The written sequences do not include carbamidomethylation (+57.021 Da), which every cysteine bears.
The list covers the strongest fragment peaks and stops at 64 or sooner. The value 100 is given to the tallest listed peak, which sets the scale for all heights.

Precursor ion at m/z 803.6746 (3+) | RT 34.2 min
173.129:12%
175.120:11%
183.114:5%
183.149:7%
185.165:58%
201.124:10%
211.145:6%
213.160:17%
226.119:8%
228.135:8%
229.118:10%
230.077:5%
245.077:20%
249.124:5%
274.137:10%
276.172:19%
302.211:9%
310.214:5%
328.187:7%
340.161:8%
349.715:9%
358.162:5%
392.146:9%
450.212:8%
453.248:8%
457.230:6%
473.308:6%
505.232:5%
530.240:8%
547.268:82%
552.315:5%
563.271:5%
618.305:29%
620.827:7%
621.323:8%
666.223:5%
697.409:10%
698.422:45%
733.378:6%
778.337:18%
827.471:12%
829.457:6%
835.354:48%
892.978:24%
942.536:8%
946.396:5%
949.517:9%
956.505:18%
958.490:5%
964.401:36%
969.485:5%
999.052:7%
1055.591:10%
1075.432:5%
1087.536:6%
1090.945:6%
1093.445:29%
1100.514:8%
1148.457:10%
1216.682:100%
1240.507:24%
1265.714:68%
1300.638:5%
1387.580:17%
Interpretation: IN[+0.9840]NCEFDKFFEEGCAPGSMR, probability 0.75 or INN[+0.9840]CEFDKFFEEGCAPGSMR, probability 0.15 or INNCEFDKFFEEGCAPGSMR selected as M+1, probability 0.10
Measured neutral mass: 2408.002 Da
Marked peaks, taking the likeliest candidate:
m/z 175.120: y1
m/z 450.212: y4
m/z 547.268: y5
m/z 274.137: y5^2
m/z 618.305: y6
m/z 778.337: y7
m/z 835.354: y8
m/z 964.401: y9
m/z 1093.445: y10
m/z 1240.507: y11
m/z 1387.580: y12
m/z 1090.945: y18^2
m/z 1148.457: y19^2
m/z 229.118: b2
m/z 530.240: y5-NH3
m/z 946.396: y9-H2O
m/z 1075.432: y10-H2O
m/z 201.124: a2
m/z 226.119: int APG
m/z 392.146: int EFD

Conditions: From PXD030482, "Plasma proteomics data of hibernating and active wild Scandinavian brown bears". The material is from Ursus arctos arctos. The sample: material: blood plasma (EDTA); extract: 50K MWCO filter permeate. Peptides were generated by digestion with trypsin. These are HCD spectra acquired on Q Exactive HF.